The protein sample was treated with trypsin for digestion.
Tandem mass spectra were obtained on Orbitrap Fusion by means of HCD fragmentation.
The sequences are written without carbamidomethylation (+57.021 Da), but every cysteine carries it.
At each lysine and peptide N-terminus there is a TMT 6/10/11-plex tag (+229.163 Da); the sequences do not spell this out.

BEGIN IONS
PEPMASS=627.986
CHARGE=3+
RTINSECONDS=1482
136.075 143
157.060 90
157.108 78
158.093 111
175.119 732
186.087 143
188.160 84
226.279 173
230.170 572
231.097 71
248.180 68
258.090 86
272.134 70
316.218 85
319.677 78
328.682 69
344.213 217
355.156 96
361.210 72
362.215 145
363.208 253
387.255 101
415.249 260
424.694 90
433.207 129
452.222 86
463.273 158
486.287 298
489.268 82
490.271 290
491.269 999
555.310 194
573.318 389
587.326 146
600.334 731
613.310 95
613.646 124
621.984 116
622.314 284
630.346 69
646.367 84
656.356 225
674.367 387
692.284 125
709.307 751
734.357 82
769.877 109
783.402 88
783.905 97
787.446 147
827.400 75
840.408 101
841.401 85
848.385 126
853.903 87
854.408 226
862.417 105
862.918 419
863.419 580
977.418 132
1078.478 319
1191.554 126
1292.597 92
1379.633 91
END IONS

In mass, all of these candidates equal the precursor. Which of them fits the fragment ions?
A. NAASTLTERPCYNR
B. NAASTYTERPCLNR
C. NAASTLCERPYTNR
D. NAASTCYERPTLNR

It is A, NAASTLTERPCYNR. The matched b and y ions number 15 for A, 9 for B, 10 for C and 10 for D.

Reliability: 99%
Fragment ions:
136.075	immonium Y
157.108	y1-H2O
158.093	y1-NH3
175.119	y1
230.170	cleaved tag
231.097	internal TE
258.090	internal PC
272.134	y2-NH3
316.218	a1
344.213	b1
355.156	y5++
387.255	a2
415.249	b2
424.694	y6-NH3++
433.207	y6++
452.222	y3
486.287	b3
555.310	b4-H2O
573.318	b4
587.326	b9++
621.984	precursor-H2O+++
622.314	precursor-NH3+++
646.367	a5
656.356	b5-H2O
674.367	b5
692.284	y5-NH3
709.307	y5
734.357	y12++
769.877	y13++
787.446	b6
848.385	y6-NH3
854.408	b13++
977.418	y7-NH3
1078.478	y8-NH3
1191.554	y9-NH3
1292.597	y10-NH3
1379.633	y11-NH3